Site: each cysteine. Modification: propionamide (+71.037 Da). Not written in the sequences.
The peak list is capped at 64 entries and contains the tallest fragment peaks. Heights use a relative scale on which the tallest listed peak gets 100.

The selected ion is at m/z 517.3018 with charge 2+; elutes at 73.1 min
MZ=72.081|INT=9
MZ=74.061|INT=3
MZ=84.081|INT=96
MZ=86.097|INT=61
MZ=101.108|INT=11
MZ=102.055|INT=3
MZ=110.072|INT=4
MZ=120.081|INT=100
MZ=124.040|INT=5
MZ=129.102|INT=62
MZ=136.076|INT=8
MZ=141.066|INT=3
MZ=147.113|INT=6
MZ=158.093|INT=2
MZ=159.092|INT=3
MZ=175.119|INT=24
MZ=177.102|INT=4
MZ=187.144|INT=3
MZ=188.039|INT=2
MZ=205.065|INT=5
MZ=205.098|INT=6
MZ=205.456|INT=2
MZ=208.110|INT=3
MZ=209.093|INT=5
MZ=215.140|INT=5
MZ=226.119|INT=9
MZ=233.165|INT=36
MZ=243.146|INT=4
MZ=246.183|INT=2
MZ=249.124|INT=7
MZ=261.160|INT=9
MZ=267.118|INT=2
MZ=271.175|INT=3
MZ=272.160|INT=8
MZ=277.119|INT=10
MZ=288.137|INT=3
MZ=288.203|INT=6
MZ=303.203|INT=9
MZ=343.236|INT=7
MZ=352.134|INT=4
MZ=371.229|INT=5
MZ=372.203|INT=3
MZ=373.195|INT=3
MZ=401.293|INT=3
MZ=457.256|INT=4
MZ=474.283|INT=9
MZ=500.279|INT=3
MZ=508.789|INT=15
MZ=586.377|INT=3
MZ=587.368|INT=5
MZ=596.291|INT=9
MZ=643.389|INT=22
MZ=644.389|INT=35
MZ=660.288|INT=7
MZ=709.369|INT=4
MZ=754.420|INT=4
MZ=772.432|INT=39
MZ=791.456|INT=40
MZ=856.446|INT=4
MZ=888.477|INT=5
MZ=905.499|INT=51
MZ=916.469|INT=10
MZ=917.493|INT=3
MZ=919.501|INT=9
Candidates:
#1 KNFGIWLR, 99%
Calculated monoisotopic mass: 1032.5869 Da | Precursor error: +2.1 ppm | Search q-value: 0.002 | From protein: Large ribosomal subunit protein eL20 (RPL18A, Q02543) | Species: Homo sapiens | Measured neutral mass: 1032.589 Da | Stretches of unproven order: none
Fragment assignments:
y1 +R 175.119
y2 +L 288.203
y3 +W 474.283
y4 +I 587.368
y5 +G 644.389
y6 +F 791.456
y7 +N 905.499
b2 +KN 243.146
y1-NH3 158.093
y2-NH3 271.175
y3-NH3 457.256
y7-NH3 888.477
b2-NH3 226.119
b3-H2O 372.203
a1 101.108
precursor-NH3++ 508.789
internal-FG-CO 177.102
internal-FG 205.098
immonium K-NH3 84.081
immonium L/I 86.097
immonium F 120.081
immonium W 159.092

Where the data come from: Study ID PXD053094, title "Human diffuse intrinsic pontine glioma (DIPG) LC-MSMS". The sample is from Homo sapiens. Experimental condition: material: anti-Flag immunoprecipitate from whole-cell lysate; extract: Flag affinity pull-down, SDS-PAGE gel bands. Protease: trypsin. Acquired on Q Exactive HF with HCD.